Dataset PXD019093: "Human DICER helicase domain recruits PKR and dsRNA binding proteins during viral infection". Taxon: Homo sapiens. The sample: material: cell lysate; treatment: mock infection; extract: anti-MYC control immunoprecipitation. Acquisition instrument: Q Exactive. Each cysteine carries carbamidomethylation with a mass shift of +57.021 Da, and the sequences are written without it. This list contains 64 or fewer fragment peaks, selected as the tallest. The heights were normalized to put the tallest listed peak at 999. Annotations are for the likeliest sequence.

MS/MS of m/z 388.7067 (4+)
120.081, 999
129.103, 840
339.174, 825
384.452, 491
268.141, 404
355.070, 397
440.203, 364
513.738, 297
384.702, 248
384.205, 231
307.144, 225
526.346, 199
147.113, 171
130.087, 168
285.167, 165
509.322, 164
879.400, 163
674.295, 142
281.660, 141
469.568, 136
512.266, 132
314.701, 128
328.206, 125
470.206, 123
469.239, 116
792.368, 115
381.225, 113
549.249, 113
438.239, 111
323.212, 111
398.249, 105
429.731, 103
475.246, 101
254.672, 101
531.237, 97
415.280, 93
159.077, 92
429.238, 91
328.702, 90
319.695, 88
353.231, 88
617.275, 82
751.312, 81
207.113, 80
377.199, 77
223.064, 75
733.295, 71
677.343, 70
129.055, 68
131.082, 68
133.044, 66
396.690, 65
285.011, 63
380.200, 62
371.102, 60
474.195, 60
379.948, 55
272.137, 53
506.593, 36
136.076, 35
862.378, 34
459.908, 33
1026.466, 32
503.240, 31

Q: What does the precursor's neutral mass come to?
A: The value is 1550.798 Da, the product of (m/z − 1.00728) and 4.

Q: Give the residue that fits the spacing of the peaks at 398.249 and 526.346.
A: The residue matching the gap of 128.097 is lysine (K), residue mass 128.095.

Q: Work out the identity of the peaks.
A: 147.113 (y1), 307.144 (y2), 281.660 (y4^2), 677.343 (y5), 339.174 (y5^2), 792.368 (y6), 396.690 (y6^2), 879.400 (y7), 440.203 (y7^2), 1026.466 (y8), 513.738 (y8^2), 285.167 (b2), 398.249 (b3), 526.346 (b4), 438.239 (b7^2), 469.239 (b11^3), 129.103 (y1-H2O), 130.087 (y1-NH3), 862.378 (y7-NH3), 268.141 (b2-NH3), 381.225 (b3-NH3), 509.322 (b4-NH3), 254.672 (b4-H2O^2), 328.206 (b5-H2O^2), 328.702 (b5-NH3^2), 429.238 (b7-H2O^2), 429.731 (b7-NH3^2), 384.205 (p-H2O^4), 384.452 (p-NH3^4), 272.137 (internal DR), 474.195 (internal SDDR), 531.237 (internal DRVC), 120.081 (imm(F)), 133.044 (imm(C(cam))), 384.702 (p-NH3^4 iso1), 469.568 (b11^3 iso1)

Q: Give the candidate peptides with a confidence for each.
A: QRIKFSDDRVCK
Confidence: almost certain, 99%

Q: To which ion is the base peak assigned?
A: You are looking at imm(F) at m/z 120.081, which corresponds to the immonium ion of phenylalanine.

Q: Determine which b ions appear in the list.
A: b2, b3, b4, b7 and b11.

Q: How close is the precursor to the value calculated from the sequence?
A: theoretical_mz=388.7070; error=-0.7 ppm.